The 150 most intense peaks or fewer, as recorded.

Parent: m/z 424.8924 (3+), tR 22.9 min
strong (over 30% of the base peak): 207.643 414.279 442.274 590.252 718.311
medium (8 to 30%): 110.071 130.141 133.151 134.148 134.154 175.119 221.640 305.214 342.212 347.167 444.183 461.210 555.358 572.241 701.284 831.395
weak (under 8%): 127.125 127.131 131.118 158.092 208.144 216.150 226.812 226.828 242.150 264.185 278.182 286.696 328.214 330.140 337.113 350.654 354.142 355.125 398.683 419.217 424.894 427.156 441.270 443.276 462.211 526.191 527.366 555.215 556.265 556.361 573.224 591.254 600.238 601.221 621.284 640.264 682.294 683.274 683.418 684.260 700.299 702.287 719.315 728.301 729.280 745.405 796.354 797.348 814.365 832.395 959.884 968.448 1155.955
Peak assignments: 175.119 -> y(1), 347.167 -> y(3), 461.210 -> y(4), 590.252 -> y(5), 718.311 -> y(6), 831.395 -> y(7), 442.274 -> b(1), 221.640 -> b(1)^2, 555.358 -> b(2), 278.182 -> b(2)^2, 683.418 -> b(3), 342.212 -> b(3)^2, 158.092 -> y(1)-NH3, 330.140 -> y(3)-NH3, 444.183 -> y(4)-NH3, 572.241 -> y(5)-H2O, 573.224 -> y(5)-NH3, 700.299 -> y(6)-H2O, 701.284 -> y(6)-NH3, 350.654 -> y(6)-H2O^2, 814.365 -> y(7)-NH3, 414.279 -> a(1), 527.366 -> a(2), 419.217 -> prec-NH3^3, 424.894 -> prec^3, 242.150 -> internal LQ, 110.071 -> H immonium, 305.214 -> intact tag, 127.125 -> tag reporter, 127.131 -> tag reporter, 130.141 -> tag reporter, 133.151 -> tag reporter, 134.148 -> tag reporter, 134.154 -> tag reporter, 443.276 -> b(1) 13C, 462.211 -> y(4) 13C, 556.361 -> b(2) 13C, 591.254 -> y(5) 13C, 702.287 -> y(6)-NH3 13C, 719.315 -> y(6) 13C, 832.395 -> y(7) 13C
Suggested sequence: (+304.21)-HLQENGDR (high, 99%)
Modified residues: a TMTpro tag on the N-terminus; Molecular formula: C46[13C]7H86N16[15N]2O18; Precursor mass error: +0.8 ppm; Bond coverage: 6 of 7; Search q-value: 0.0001; Measured neutral mass: 1271.655 Da; Residues the ladder does not order: G6-D7

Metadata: For digestion, trypsin was used. The instrument was Orbitrap Fusion Lumos.